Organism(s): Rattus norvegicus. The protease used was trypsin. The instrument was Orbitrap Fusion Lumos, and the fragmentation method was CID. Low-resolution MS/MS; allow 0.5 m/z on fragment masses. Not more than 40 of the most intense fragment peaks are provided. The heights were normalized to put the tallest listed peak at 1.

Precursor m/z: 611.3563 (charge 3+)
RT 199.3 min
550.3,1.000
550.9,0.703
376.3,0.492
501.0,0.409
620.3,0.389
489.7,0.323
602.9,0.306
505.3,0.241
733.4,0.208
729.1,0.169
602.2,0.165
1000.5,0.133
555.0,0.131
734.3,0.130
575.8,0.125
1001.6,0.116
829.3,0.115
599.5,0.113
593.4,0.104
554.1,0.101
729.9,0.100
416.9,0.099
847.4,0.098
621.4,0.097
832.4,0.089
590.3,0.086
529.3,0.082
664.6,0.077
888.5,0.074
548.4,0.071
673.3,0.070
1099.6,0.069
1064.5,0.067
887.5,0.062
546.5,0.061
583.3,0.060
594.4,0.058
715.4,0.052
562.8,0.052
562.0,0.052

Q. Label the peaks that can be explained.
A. 376.3 -> y1 +K[TMT6plex] | 505.3 -> y2 +E | 620.3 -> y3 +D | 733.4 -> y4 +L | 832.4 -> y5 +V | 416.9 -> y5^2 | 887.5 -> b6 | 1000.5 -> b7 +I | 501.0 -> b7^2 | 1099.6 -> b8 +V | 550.3 -> b8^2 | 664.6 -> b10^2 +LD | 729.1 -> b11^2 +E | 715.4 -> y4-H2O | 621.4 -> y3 isotope

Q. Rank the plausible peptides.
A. [TMT6plex]-LPFNEGIVLDEK[TMT6plex]
Est. probability: 99%
Also possible: none in contention

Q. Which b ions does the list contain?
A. b6, b7, b8, b10 and b11.

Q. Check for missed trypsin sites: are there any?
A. Count: 0.

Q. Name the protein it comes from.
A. ATP-binding cassette sub-family B member 10, mitochondrial (Abcb10, Q5FVL8), residues 440 to 451.